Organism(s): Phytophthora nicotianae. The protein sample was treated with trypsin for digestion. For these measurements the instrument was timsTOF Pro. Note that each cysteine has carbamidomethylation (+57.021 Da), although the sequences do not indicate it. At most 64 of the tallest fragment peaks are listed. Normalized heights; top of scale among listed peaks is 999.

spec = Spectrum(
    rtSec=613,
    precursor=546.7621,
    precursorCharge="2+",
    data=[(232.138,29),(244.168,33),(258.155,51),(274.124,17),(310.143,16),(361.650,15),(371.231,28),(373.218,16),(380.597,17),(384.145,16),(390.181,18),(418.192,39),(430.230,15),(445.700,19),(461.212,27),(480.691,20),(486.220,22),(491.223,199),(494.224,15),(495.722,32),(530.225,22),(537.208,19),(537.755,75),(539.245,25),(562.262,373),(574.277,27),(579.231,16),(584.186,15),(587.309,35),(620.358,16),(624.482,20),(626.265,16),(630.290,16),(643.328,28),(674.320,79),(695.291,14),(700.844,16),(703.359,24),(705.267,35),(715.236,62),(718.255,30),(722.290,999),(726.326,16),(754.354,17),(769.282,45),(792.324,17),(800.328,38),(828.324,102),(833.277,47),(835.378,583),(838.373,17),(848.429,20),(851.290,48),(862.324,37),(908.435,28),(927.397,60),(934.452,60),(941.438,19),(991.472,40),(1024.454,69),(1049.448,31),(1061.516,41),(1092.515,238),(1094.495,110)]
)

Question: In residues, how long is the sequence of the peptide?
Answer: 11 residues in total.

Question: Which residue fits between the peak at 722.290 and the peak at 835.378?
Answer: Spacing 113.088 -> leucine or isoleucine (L/I), residue mass 113.084.

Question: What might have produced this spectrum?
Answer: TGVLCAGSDGR (near certain)

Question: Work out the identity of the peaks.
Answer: internal-LC at 274.124, y7^2+ at 361.650, b4 at 371.231, y8^2+ at 418.192, y5 at 491.223, prec-18^2+ at 537.755, y6 at 562.262, y7-17 at 705.267, y7 at 722.290, y8 at 835.378, y9 at 934.452, y10 at 991.472, prec at 1092.515

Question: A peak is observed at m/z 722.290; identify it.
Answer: m/z 722.290 is due to y7, that is, the last 7 residues (CAGSDGR), charge 1+.

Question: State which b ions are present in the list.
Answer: b4.

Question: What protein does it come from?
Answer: Gamma-glutamyltransferase (L914_03796, W2NXF0), residues 555 to 565 (shared; other genes: 5).